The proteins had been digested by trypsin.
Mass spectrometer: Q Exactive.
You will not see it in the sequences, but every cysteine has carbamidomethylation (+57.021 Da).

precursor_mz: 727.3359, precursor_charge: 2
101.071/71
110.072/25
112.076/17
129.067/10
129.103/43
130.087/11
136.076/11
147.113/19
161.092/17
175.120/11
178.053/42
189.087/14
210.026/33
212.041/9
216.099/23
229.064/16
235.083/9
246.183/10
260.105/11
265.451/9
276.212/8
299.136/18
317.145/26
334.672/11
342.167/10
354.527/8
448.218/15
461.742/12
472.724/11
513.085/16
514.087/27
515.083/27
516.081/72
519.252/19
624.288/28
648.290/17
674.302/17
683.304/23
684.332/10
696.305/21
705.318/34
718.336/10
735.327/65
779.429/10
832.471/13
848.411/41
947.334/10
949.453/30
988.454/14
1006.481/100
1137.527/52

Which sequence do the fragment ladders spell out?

The precursor's neutral mass is 1452.657 Da, given m/z 727.3359 and charge 2+.

y series, C-terminal residue first, counted from water plus a proton (19.018):
y1 175.120: +156.102 = R
y 448.218: +273.098 = a gap, perhaps C(+57.02) + L/I, or S + W
y 519.252: +71.034 = A
y 648.290: +129.038 = E
y 735.327: +87.037 = S
y 848.411: +113.084 = L/I
y 949.453: +101.042 = T
y 1006.481: +57.028 = G
y 1137.527: +131.046 = M
Interval from the last y ion to the full peptide (MH+): 316.14 = a gap, perhaps C(+57.02) + R

b ions read from the N-terminal end; the starting point is a proton (1.007):
b2 189.087: +188.080 = a gap, perhaps G + M, or S + T
b3 317.145: +128.058 = Q

From these steps alone: [188.080]QMGTLSEA[273.098]R. L is written for L/I.

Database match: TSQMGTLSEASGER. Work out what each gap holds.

188.080 = TS (calculated 188.080)
273.098 = SGE (calculated 273.096)
The whole peptide comes to 1452.651 Da, against 1452.657 measured.

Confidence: almost certain, 99%
Peak labels:
y1	175.120
y4	448.218
y5	519.252
y6	648.290
y7	735.327
y8	848.411
y9	949.453
y10	1006.481
y11	1137.527
b2	189.087
b3	317.145
y12-H2O 2+	624.288
b3-H2O	299.136
b10-H2O	988.454
a2	161.092
precursor-H2O 2+	718.336
int. SQ	216.099
int. QM	260.105
immonium Q	101.071